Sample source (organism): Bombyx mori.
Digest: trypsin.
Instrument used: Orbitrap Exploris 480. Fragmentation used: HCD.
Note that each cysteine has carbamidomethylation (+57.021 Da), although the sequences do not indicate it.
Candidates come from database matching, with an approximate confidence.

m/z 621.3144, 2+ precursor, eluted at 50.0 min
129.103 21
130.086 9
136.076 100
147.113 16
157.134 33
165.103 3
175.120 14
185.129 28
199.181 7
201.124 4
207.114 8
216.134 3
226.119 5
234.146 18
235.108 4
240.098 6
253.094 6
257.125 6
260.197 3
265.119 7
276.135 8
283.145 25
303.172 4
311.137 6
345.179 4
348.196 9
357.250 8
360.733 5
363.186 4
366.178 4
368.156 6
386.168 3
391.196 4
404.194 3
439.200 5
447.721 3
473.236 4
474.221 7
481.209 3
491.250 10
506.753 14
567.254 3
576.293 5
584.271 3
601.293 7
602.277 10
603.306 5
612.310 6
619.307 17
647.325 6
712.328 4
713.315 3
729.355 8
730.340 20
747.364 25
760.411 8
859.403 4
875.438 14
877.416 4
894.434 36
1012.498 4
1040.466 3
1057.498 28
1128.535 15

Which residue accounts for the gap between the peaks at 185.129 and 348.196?
Difference 163.067, in line with tyrosine (Y) (residue mass 163.063).

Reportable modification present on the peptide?
No, none.

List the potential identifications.
LAYFQQQESK
Reliability: confident
Close rivals: n/a

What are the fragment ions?
129.103 [y1-H2O], 130.086 [y1-NH3], 136.076 [immonium Y], 147.113 [y1], 157.134 [a2], 185.129 [b2], 207.114 [AY-CO internal], 216.134 [y2-H2O], 234.146 [y2], 235.108 [AY internal], 257.125 [QQ internal], 276.135 [FQ internal], 345.179 [y3-H2O], 348.196 [b3], 363.186 [y3], 368.156 [QQE-H2O internal], 386.168 [QQE internal], 404.194 [FQQ internal], 439.200 [YFQ internal], 447.721 [y7²⁺], 473.236 [y4-H2O], 474.221 [y4-NH3], 491.250 [y4], 567.254 [YFQQ internal], 601.293 [y5-H2O], 602.277 [y5-NH3], 612.310 [precursor-H2O²⁺], 619.307 [y5], 729.355 [y6-H2O], 730.340 [y6-NH3], 747.364 [y6], 877.416 [y7-NH3], 894.434 [y7], 1040.466 [y8-NH3], 1057.498 [y8], 1128.535 [y9]

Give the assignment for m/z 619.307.
Assignment for m/z 619.307: y5, i.e. the last 5 residues (QQESK), charge 1+.